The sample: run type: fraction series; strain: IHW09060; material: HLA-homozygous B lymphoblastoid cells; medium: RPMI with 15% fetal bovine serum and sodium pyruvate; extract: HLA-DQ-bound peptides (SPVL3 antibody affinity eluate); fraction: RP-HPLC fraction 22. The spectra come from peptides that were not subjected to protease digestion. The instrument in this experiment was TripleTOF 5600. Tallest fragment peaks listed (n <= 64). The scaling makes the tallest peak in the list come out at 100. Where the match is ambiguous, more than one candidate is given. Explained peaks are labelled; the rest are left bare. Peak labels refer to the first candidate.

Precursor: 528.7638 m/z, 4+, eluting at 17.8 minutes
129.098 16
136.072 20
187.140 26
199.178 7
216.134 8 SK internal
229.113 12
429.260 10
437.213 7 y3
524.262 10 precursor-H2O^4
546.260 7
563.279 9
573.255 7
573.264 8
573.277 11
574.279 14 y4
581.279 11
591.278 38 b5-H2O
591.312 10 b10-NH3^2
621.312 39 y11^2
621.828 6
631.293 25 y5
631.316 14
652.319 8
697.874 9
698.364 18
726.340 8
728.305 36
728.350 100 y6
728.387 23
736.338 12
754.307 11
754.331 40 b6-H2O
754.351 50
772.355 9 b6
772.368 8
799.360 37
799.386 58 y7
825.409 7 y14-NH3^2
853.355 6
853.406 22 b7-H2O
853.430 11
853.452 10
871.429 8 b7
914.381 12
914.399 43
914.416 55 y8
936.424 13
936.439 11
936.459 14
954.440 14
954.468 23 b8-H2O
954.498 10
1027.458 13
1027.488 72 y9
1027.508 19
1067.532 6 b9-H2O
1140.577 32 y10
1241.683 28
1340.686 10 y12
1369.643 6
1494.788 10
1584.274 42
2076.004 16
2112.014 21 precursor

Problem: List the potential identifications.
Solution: ETSKYYVTIIDAPGHRDF, 0.99

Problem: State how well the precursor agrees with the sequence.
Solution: We calculate m/z 528.7654, so the error is -3.0 ppm.

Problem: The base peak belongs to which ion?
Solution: What appears at m/z 728.350 is y6, namely the last 6 residues (PGHRDF), charge 1+.

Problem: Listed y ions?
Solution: y3, y4, y5, y6, y7, y8, y9, y10, y11 and y12.

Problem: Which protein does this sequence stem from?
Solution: Elongation factor 1-alpha 1 (EEF1A1, P68104), residues 81 to 98 (shared; other genes: 1).